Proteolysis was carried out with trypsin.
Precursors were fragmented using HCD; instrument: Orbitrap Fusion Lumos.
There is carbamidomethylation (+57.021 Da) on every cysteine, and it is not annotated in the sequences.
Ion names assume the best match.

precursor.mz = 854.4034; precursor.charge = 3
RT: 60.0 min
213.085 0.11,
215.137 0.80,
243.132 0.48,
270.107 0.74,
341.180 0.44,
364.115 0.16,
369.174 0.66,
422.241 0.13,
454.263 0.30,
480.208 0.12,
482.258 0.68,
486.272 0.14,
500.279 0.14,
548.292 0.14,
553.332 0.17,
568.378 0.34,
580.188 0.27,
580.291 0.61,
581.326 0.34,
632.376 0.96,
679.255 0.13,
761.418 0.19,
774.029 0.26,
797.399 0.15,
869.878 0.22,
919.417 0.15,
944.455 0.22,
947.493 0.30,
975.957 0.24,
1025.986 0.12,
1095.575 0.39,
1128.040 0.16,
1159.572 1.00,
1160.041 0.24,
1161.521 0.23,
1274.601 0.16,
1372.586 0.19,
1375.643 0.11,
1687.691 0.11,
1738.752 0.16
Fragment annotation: 422.241 = y3 +M[+15.9949]KK | 632.376 = y5 +PI | 761.418 = y6 +E | 947.493 = y7 +W | 1159.572 = y9 +PD | 580.291 = y9 2+ | 1274.601 = y10 +D | 1375.643 = y11 +T | 1738.752 = y14 +TDM[+15.9949] | 869.878 = y14 2+ | 919.417 = y15 2+ +V | 975.957 = y16 2+ +L | 1160.041 = y20 2+ | 243.132 = b2 +IE | 568.378 = y5-CH4SO | 1095.575 = y9-CH4SO | 548.292 = y9-CH4SO 2+ | 1128.040 = y20-CH4SO 2+ | 215.137 = a2 | 213.085 = internal-DP | 270.107 = internal-PGD | 364.115 = internal-TDM[+15.9949] | 369.174 = internal-PGDV | 482.258 = internal-PGDVL | 486.272 = internal-PIM[+15.9949]K | 581.326 = internal-PGDVLV
Peptide: IEPGDVLVTDM[+15.9949]TDPDWEPIM[+15.9949]KK
Conf.: confident, 99%
Chemical formula: C112H177N25O39S2 | Precursor mass error: -7.5 ppm | Intensity explained: 77% | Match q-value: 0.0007 | Stretches of unproven order: I1-E2, P3-V6, T9-M11, P14-D15, P18-I19, M20-K22